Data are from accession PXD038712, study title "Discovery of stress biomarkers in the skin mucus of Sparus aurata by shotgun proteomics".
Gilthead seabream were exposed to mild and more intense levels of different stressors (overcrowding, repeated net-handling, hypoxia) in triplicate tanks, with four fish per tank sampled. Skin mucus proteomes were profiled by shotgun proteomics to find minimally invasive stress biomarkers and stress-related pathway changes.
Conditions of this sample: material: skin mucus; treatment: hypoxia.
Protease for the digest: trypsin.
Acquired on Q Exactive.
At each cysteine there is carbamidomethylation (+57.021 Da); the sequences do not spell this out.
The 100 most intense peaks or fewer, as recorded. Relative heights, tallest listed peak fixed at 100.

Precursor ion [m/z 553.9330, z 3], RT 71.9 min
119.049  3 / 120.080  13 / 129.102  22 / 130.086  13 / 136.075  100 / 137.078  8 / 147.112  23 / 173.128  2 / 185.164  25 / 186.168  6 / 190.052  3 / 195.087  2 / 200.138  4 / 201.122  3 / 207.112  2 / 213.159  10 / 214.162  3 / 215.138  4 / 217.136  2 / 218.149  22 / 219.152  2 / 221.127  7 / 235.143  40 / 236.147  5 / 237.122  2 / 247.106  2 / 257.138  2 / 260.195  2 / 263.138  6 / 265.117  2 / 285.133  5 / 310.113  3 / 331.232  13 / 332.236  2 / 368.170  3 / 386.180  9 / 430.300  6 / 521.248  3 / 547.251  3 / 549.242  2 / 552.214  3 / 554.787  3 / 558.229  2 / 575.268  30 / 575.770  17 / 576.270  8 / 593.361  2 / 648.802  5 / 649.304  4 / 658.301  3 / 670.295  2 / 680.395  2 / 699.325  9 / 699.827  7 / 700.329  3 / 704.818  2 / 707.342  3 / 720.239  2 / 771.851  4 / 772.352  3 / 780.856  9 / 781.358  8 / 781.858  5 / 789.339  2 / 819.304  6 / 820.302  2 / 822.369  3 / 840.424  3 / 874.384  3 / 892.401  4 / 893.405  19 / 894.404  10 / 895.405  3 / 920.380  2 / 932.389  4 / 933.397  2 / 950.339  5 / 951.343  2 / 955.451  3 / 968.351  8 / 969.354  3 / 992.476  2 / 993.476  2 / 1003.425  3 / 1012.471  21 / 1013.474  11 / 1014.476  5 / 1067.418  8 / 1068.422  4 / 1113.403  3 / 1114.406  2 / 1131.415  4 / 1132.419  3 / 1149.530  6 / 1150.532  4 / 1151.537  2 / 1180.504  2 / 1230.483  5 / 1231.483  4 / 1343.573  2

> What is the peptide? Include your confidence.
VYTFHGDCSYVLAK
P(correct): 99%
Not ruled out: none in contention

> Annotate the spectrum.
147.112 y1, 218.149 y2, 331.232 y3, 430.300 y4, 593.361 y5, 680.395 y6, 840.424 y7, 955.451 y8, 1012.471 y9, 1149.530 y10, 575.268 y10++, 648.802 y11++, 699.325 y12++, 780.856 y13++, 263.138 b2, 1067.418 b9, 1230.483 b10, 129.102 y1-H2O, 130.086 y1-NH3, 200.138 y2-H2O, 201.122 y2-NH3, 771.851 y13-H2O++, 235.143 a2, 185.164 int. VL-CO, 195.087 int. HG, 213.159 int. VL, 237.122 int. YT-CO, 247.106 int. YT-H2O, 257.138 int. FH-CO, 265.117 int. YT, 285.133 int. FH, 310.113 int. HGD, 368.170 int. TFH-H2O, 386.180 int. TFH, 549.242 int. YTFH, 120.080 imm F, 136.075 imm Y, 137.078 imm Y isotope, 186.168 int. VL-CO isotope, 214.162 int. VL isotope, 219.152 y2 isotope, 236.147 a2 isotope, 332.236 y3 isotope, 575.770 y10++ isotope, 576.270 y10++ 2nd isotope, 649.304 y11++ isotope, 699.827 y12++ isotope, 700.329 y12++ 2nd isotope, 772.352 y13-H2O++ isotope, 781.358 y13++ isotope, 781.858 y13++ 2nd isotope, 1013.474 y9 isotope, 1014.476 y9 2nd isotope, 1068.422 b9 isotope, 1150.532 y10 isotope, 1151.537 y10 2nd isotope, 1231.483 b10 isotope